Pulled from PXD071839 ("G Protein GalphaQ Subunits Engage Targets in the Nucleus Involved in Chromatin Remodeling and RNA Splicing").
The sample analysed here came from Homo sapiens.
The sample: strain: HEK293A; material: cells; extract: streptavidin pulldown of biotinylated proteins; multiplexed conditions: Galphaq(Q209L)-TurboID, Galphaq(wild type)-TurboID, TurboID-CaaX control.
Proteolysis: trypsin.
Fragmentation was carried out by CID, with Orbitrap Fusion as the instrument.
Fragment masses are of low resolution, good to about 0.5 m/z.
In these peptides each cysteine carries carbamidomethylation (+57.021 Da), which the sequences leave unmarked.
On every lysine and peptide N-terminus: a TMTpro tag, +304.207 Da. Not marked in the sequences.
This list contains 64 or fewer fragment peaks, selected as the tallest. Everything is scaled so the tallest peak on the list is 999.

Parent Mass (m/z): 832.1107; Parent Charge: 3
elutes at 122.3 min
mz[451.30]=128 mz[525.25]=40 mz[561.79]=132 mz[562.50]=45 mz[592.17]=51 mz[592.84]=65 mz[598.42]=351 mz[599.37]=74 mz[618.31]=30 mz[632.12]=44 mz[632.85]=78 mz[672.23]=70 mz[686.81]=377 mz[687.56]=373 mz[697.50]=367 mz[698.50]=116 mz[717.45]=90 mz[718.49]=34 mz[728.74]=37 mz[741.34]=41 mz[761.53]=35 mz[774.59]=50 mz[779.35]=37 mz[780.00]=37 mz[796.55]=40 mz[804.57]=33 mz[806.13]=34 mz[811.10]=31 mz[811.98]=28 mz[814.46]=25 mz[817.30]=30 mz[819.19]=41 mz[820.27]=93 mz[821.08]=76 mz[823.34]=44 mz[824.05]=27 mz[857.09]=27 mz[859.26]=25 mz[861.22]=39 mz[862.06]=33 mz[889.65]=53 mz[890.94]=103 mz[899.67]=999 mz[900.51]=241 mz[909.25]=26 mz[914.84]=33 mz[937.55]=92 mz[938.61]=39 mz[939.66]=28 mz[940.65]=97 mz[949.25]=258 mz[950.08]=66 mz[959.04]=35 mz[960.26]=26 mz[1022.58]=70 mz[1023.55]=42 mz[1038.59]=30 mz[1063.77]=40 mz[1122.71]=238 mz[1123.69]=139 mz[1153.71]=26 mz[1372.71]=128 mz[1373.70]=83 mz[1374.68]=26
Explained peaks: -
Peptide call: none found
Observed mass: 2493.310 Da